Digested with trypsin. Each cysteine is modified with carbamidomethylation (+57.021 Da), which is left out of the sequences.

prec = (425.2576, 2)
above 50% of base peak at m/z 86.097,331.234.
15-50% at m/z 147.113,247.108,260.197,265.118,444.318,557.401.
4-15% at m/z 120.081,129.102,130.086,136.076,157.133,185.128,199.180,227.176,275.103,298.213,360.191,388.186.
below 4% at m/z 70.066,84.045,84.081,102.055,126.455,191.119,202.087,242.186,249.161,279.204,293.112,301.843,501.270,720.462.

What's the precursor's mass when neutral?
Using (m/z − 1.00728) × 2, the mass is 848.501 Da.

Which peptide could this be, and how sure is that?
1. EYLLALK, 99%

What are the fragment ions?
147.11,y1
260.20,y2
331.23,y3
444.32,y4
557.40,y5
279.20,y5++
720.46,y6
293.11,b2
129.10,y1-H2O
130.09,y1-NH3
242.19,y2-H2O
275.10,b2-H2O
388.19,b3-H2O
501.27,b4-H2O
102.06,a1
265.12,a2
157.13,int. LA-CO
185.13,int. LA
199.18,int. LL-CO
227.18,int. LL
298.21,int. LLA
84.05,E-H2O immonium
84.08,K-NH3 immonium
86.10,L/I immonium
136.08,Y immonium

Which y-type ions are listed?
y1, y2, y3, y4, y5 and y6.

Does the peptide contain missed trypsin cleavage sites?
No, none.

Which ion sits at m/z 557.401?
Peak at m/z 557.401, assigned y5: the last 5 residues (LLALK), charge 1+.